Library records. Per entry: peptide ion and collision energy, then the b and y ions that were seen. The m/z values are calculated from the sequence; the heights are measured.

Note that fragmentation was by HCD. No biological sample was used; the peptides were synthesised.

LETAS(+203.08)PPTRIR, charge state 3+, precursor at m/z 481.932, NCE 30
175.12 Th / 13 = y1
243.13 Th / 44 = b2
344.18 Th / 5 = b3
370.23 Th / 18 = y6++
515.29 Th / 3 = y7++
550.81 Th / 12 = y8++
601.33 Th / 100 = y9++
642.40 Th / 2 = y5
665.85 Th / 39 = y10++
739.46 Th / 11 = y6

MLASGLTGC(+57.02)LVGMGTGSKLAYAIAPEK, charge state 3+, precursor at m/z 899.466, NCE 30
147.11 Th / 22 = y1
245.13 Th / 86 = b2
316.17 Th / 37 = b3
373.21 Th / 100 = y3
396.22 Th / 3 = y7++
403.20 Th / 6 = b4
444.25 Th / 47 = y4
460.22 Th / 5 = b5
557.33 Th / 4 = y5
573.31 Th / 11 = b6
628.37 Th / 13 = y6
674.35 Th / 11 = b7
703.39 Th / 3 = y14++
791.43 Th / 12 = y7
797.42 Th / 32 = y16++
846.95 Th / 17 = y17++
862.47 Th / 13 = y8
903.50 Th / 21 = y18++
975.55 Th / 4 = y9
983.51 Th / 17 = y19++
1012.02 Th / 60 = y20++
1062.55 Th / 65 = y21++
1103.56 Th / 12 = b11
1119.09 Th / 15 = y22++
1147.60 Th / 31 = y23++
1191.11 Th / 33 = y24++
1226.63 Th / 40 = y25++
1405.77 Th / 18 = y14
1593.83 Th / 24 = y16

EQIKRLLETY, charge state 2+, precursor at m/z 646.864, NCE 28
182.08 Th / 62 = y1
258.11 Th / 65 = b2
283.13 Th / 100 = y2
371.19 Th / 9 = b3
412.17 Th / 12 = y3
441.28 Th / 6 = b7++
461.77 Th / 6 = y7++
505.80 Th / 56 = b8++
518.31 Th / 24 = y8++
556.33 Th / 85 = b9++
582.34 Th / 29 = y9++
655.39 Th / 12 = b5
768.47 Th / 18 = b6
794.44 Th / 44 = y6
881.56 Th / 50 = b7
922.54 Th / 76 = y7
1010.60 Th / 71 = b8
1035.62 Th / 88 = y8
1111.65 Th / 15 = b9

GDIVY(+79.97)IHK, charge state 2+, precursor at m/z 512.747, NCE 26
147.11 Th / 9 = y1
173.06 Th / 7 = b2
284.17 Th / 7 = y2
286.14 Th / 36 = b3
370.18 Th / 10 = y5++
385.21 Th / 6 = b4
397.26 Th / 9 = y3
426.72 Th / 53 = y6++
484.24 Th / 8 = y7++
628.24 Th / 2 = b5
640.29 Th / 91 = y4
739.35 Th / 100 = y5
852.44 Th / 14 = y6
878.38 Th / 4 = b7

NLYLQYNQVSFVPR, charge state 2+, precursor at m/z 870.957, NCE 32
175.12 Th / 13 = y1
228.13 Th / 54 = b2
272.17 Th / 71 = y2
371.24 Th / 17 = y3
391.20 Th / 92 = b3
504.28 Th / 12 = b4
518.31 Th / 11 = y4
605.34 Th / 41 = y5
704.41 Th / 22 = y6
946.51 Th / 47 = y8
1109.57 Th / 100 = y9
1237.63 Th / 81 = y10
1350.72 Th / 61 = y11
1513.78 Th / 23 = y12

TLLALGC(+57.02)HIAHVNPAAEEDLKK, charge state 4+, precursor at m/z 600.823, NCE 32
147.11 Th / 24 = y1
215.14 Th / 100 = b2
275.21 Th / 17 = y2
328.22 Th / 21 = b3
381.21 Th / 4 = y6++
388.29 Th / 22 = y3
399.26 Th / 9 = b4
416.72 Th / 8 = y7++
500.77 Th / 52 = y9++
503.32 Th / 7 = y4
557.79 Th / 13 = y10++
557.97 Th / 4 = y15+++
594.32 Th / 32 = b11++
607.32 Th / 9 = y11++
611.31 Th / 4 = y16+++
630.32 Th / 26 = y17+++
632.36 Th / 14 = y5
668.01 Th / 39 = y18+++
675.85 Th / 8 = y12++
691.69 Th / 60 = y19+++
700.88 Th / 11 = b13++
711.37 Th / 11 = y13++
729.40 Th / 90 = b7
761.40 Th / 19 = y6
767.08 Th / 5 = y21+++
767.91 Th / 8 = y14++
820.44 Th / 4 = b16++
832.44 Th / 52 = y7
836.44 Th / 30 = y15++
903.48 Th / 17 = y8
916.46 Th / 8 = y16++
944.97 Th / 47 = y17++
1000.53 Th / 81 = y9
1001.51 Th / 49 = y18++
1037.03 Th / 11 = y19++
1114.57 Th / 34 = y10
1187.64 Th / 5 = b11
1213.64 Th / 7 = y11
1350.70 Th / 3 = y12
1421.74 Th / 5 = y13

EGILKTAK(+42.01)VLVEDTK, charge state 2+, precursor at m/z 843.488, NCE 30
147.11 Th / 16 = y1
187.07 Th / 17 = b2
248.16 Th / 67 = y2
300.16 Th / 72 = b3
363.19 Th / 23 = y3
413.24 Th / 17 = b4
442.27 Th / 10 = b8++
491.80 Th / 7 = b9++
492.23 Th / 36 = y4
541.33 Th / 6 = b5
548.34 Th / 4 = b10++
591.30 Th / 26 = y5
637.37 Th / 35 = y11++
642.38 Th / 16 = b6
693.91 Th / 34 = y12++
704.38 Th / 30 = y6
713.42 Th / 9 = b7
750.46 Th / 4 = y13++
770.44 Th / 1 = b14++
778.97 Th / 15 = y14++
803.45 Th / 25 = y7
883.52 Th / 14 = b8
973.56 Th / 22 = y8
982.59 Th / 21 = b9
1044.59 Th / 36 = y9
1095.68 Th / 13 = b10
1145.64 Th / 100 = y10
1194.75 Th / 14 = b11
1273.74 Th / 38 = y11
1323.79 Th / 6 = b12
1386.82 Th / 14 = y12
1438.82 Th / 16 = b13
1539.86 Th / 2 = b14

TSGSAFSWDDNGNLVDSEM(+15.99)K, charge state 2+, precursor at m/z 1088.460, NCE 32
147.11 Th / 9 = y1
189.09 Th / 18 = b2
294.15 Th / 37 = y2
333.14 Th / 17 = b4
404.18 Th / 19 = b5
510.22 Th / 67 = y4
551.25 Th / 17 = b6
625.25 Th / 100 = y5
638.28 Th / 8 = b7
724.32 Th / 52 = y6
837.40 Th / 20 = y7
939.38 Th / 9 = b9
951.45 Th / 10 = y8
1008.47 Th / 30 = y9
1122.51 Th / 26 = y10
1237.54 Th / 30 = y11
1352.56 Th / 37 = y12
1538.64 Th / 30 = y13
1625.67 Th / 36 = y14
1772.74 Th / 13 = y15

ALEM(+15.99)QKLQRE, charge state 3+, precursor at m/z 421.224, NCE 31
148.06 Th / 6 = y1
185.13 Th / 23 = b2
304.16 Th / 13 = y2
314.17 Th / 2 = b3
337.20 Th / 4 = y5++
401.23 Th / 8 = y6++
432.22 Th / 29 = y3
474.75 Th / 48 = y7++
539.27 Th / 100 = y8++
545.30 Th / 47 = y4
595.81 Th / 33 = y9++
673.40 Th / 22 = y5
801.46 Th / 23 = y6
948.49 Th / 2 = y7

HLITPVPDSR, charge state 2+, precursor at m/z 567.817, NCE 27
175.12 Th / 1 = y1
251.15 Th / 79 = b2
262.15 Th / 41 = y2
364.23 Th / 23 = b3
386.20 Th / 3 = y7++
465.28 Th / 14 = b4
474.23 Th / 4 = y4
661.40 Th / 4 = b6
670.35 Th / 38 = y6
771.40 Th / 43 = y7
873.48 Th / 18 = b8
884.48 Th / 100 = y8
997.57 Th / 21 = y9